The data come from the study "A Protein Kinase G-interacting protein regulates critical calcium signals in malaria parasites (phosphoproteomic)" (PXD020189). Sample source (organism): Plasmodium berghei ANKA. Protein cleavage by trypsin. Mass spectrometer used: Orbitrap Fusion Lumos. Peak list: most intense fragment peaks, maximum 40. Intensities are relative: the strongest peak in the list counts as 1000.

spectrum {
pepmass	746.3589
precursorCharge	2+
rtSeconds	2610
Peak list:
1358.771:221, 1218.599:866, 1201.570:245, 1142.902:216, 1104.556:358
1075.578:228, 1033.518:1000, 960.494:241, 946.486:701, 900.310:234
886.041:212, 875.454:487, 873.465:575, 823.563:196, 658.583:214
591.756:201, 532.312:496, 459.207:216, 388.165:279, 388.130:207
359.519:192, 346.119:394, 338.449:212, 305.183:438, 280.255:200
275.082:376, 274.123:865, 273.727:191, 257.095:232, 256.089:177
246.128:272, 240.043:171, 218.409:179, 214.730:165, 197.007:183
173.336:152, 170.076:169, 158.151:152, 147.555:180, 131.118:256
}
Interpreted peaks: 246.128 [a2]; 274.123 [b2]; 275.082 [C(cam)N internal]; 305.183 [y3]; 346.119 [C(cam)NA internal]; 388.165 [b3]; 459.207 [b4]; 532.312 [y5]; 875.454 [y8]; 946.486 [y9]; 1033.518 [y10]; 1104.556 [y11]; 1201.570 [y12-17]; 1218.599 [y12]
Candidates, best first:
1. IC(cam)NASADDINLGTK	99%
Formula: C60H102N18O24S; Mass error: -0.2 ppm; Cleavages seen: 7 of 13; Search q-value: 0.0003; Organism: Plasmodium berghei